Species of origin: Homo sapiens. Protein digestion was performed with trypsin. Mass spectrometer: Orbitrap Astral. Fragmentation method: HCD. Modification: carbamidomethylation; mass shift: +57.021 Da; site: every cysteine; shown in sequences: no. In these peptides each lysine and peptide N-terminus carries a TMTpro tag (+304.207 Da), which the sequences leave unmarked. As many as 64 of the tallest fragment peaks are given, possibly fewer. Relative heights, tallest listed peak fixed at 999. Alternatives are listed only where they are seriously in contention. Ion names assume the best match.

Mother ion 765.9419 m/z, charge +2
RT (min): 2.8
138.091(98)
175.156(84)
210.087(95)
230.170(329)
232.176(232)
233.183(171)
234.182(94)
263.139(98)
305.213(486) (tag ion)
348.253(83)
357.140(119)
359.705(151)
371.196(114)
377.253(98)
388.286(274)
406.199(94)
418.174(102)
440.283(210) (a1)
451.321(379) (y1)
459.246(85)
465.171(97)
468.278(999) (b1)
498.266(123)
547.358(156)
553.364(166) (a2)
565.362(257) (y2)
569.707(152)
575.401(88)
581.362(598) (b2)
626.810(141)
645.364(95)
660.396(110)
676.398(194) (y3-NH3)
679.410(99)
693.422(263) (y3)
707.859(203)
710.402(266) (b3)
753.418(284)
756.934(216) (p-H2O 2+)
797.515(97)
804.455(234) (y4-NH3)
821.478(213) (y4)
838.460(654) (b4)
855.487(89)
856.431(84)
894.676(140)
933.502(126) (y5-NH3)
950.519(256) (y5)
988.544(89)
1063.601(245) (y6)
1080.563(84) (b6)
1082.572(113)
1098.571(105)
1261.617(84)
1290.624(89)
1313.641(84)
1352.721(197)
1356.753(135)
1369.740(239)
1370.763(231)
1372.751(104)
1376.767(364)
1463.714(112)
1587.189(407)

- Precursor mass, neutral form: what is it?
  M = (m/z − 1.00728) × 2 = 1529.869 Da.

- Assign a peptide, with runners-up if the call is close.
  YLEQQNK
Posterior probability: 99%
Other candidates: none close

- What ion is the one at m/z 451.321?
  At m/z 451.321 the ion is y1, which denotes the last residue (K), charge 1+.

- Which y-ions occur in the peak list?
  y1, y2, y3, y4, y5 and y6.

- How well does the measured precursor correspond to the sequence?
  -0.4 ppm, based on a calculated m/z of 765.9422.